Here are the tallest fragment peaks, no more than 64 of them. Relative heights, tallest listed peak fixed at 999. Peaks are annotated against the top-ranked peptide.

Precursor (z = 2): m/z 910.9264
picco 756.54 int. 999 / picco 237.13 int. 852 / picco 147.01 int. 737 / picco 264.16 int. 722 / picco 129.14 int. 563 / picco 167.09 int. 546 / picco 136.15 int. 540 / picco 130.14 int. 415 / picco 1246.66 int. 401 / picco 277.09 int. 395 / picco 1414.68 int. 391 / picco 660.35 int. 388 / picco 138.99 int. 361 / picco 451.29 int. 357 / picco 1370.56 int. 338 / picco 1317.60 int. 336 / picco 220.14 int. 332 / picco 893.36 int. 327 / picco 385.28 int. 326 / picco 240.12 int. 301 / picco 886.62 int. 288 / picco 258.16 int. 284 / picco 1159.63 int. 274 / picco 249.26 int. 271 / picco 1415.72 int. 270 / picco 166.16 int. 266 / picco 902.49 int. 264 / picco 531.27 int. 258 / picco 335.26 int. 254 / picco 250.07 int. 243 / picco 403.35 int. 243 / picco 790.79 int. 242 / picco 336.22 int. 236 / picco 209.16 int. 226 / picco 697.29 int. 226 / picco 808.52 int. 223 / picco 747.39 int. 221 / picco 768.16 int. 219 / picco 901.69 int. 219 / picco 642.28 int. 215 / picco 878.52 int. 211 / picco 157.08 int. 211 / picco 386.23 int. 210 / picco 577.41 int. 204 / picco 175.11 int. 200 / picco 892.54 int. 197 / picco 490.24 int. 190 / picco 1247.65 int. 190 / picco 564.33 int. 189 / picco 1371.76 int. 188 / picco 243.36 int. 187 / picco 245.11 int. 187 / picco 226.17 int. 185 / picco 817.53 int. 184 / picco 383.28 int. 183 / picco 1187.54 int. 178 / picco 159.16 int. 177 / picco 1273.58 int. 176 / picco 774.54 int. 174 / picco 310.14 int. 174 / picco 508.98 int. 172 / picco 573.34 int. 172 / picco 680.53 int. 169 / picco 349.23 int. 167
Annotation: b2 237.13, y1 147.01, y1-18 129.14, b4 451.29, y13 1370.56, a2 209.16, y6 697.29, y7 768.16, y2-17 245.11, y12 1273.58, y4 508.98, y3 349.23
Peptide: VHVDPSGTFLATSC[Carbamidomethyl]SDK 99%
Modified residues: carbamidomethylation on C14 | Elemental formula: C77H121N21O28S | Theoretical neutral mass: 1819.8411 Da | Precursor mass error: -1.5 ppm | Bonds covered: 8 of 16 | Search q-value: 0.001 | Protein match: WD repeat-containing protein 62 (WDR62, O43379) | Location: 679-695 | Order taken from the database: V1-H2, V3-D4, S6-L10, T12-S13, S15-D16

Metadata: Sample from Homo sapiens. Proteins were subjected to digestion with trypsin. Spectra from Orbitrap Fusion Lumos. Fragment tolerance: 0.5 m/z.